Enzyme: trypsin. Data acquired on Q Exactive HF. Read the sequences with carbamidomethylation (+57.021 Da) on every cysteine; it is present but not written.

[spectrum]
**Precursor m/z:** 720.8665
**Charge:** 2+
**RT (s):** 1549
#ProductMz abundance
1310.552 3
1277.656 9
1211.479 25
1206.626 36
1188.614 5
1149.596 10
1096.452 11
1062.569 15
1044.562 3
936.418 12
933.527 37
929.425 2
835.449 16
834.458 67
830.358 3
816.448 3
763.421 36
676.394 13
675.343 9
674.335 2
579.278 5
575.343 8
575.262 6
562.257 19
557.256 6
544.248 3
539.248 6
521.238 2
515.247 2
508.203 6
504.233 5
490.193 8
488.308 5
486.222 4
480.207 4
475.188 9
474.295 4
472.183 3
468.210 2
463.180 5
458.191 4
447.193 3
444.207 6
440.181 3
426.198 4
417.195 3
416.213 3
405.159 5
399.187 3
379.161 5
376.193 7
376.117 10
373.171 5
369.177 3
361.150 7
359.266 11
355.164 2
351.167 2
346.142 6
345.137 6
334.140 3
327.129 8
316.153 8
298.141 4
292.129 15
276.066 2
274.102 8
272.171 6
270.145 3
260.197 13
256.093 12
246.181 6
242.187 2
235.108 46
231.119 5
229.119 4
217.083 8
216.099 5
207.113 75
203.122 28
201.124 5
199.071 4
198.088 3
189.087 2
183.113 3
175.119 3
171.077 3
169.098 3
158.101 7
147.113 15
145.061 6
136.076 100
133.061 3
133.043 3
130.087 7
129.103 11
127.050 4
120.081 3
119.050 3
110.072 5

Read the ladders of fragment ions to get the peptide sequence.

Precursor neutral mass is 1439.718 Da (m/z 720.8665, charge state 2+).

y series, read from the C-terminus, beginning at water plus a proton (19.018):
y1 147.113: +128.095 = K
y2 260.197: +113.084 = L/I
y3 359.266: +99.069 = V
y4 488.308: +129.042 = E
y5 575.343: +87.035 = S
y6 676.394: +101.051 = T
y7 763.421: +87.027 = S
y8 834.458: +71.037 = A
y9 933.527: +99.069 = V
y10 1062.569: +129.042 = a gap consistent with E
y11 1149.596: +87.027 = S
y12 1206.626: +57.030 = G
y13 1277.656: +71.030 = A
Going from the last y ion to the whole peptide (MH+): 163.07 = Y

b ladder (N-terminus first), start = proton (1.007):
b2 235.108: +234.101 = a mass that would fit A + Y, or F + S, or H + P
b3 292.129: +57.021 = G
b4 379.161: +87.032 = S
b5 508.203: +129.042 = a gap consistent with E

Putting the steps together: YAGS<129.042>VASTSEVLK. This is not a full sequence. Leu and Ile weigh the same, so both are written L.

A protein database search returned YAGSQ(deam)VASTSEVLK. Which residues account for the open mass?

Gap 129.042 -> Q(deam) (129.043)
Peptide mass: 1439.714 Da (calculated).

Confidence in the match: confident
Fragment matches: y1 147.11; y2 260.20; y3 359.27; y4 488.31; y5 575.34; y6 676.39; y7 763.42; y8 834.46; y9 933.53; y10 1062.57; y11 1149.60; y12 1206.63; y13 1277.66; b2 235.11; b3 292.13; b4 379.16; b5 508.20; y1-18 129.10; y1-17 130.09; y2-18 242.19; y8-18 816.45; y10-18 1044.56; y12-18 1188.61; b4-18 361.15; b5-18 490.19; a2 207.11; a4 351.17; a5 480.21; int GS-18 127.05; int GS 145.06; int ST-18 171.08; int ST 189.09; int AGS-18 198.09; int SQ(deam)-18 199.07; int Q(deam)V-28 201.12; int AGS 216.10; int SQ(deam) 217.08; int Q(deam)V 229.12; int GSQ(deam)-18 256.09; int GSQ(deam) 274.10; int SQ(deam)V-18 298.14; int SQ(deam)V 316.15; int GSQ(deam)V 373.17; immonium Y 136.08